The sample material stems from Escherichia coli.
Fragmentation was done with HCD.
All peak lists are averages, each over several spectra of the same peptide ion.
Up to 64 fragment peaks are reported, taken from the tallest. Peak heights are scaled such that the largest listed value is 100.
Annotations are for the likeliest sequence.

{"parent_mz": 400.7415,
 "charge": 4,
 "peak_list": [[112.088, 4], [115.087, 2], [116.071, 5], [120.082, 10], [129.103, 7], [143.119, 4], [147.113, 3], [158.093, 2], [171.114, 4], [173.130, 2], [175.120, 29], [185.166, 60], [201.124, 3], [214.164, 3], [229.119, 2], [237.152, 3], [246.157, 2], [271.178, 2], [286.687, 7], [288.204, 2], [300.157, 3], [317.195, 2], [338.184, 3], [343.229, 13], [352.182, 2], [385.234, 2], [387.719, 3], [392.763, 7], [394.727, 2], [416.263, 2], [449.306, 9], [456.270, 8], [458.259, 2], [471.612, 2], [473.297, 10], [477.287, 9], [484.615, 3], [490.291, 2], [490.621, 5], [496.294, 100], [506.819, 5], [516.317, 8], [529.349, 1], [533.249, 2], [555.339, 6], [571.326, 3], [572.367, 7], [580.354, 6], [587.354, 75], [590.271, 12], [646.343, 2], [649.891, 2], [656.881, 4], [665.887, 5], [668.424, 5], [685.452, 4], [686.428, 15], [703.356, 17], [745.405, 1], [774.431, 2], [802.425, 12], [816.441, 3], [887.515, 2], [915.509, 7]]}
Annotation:
112.088  Imm-R-17
120.082  Imm-F
143.119  a2
158.093  y1-17
171.114  b2
175.120  y1
201.124  internal-DL-28
229.119  internal-DL
237.152  y4^2
286.687  y5^2
343.229  y6^2
352.182  b6^2
385.234  y3-17
392.763  y7^2
449.306  y8^2
456.270  y4-17
458.259  b8^2
473.297  y4
477.287  y12^3
496.294  y13^3
506.819  y9^2
533.249  internal-NRFD
555.339  y5-17
572.367  y5
580.354  y10^2
649.891  y11-17^2
668.424  y6-17
685.452  y6
703.356  b6
816.441  b7
887.515  a8
915.509  b8
Best candidate: IGNRFDLVLVAARR [99%]
Modified residues: none
Monoisotopic mass: 1598.9369 Da
Explained intensity: 54%
Backbone bonds with an ion: 10 of 13
Protein: DNA-directed RNA polymerase subunit omega (rpoZ, P0A800)
Position in protein: 13-26
Order not shown by the fragments: N3-R4, A11-R13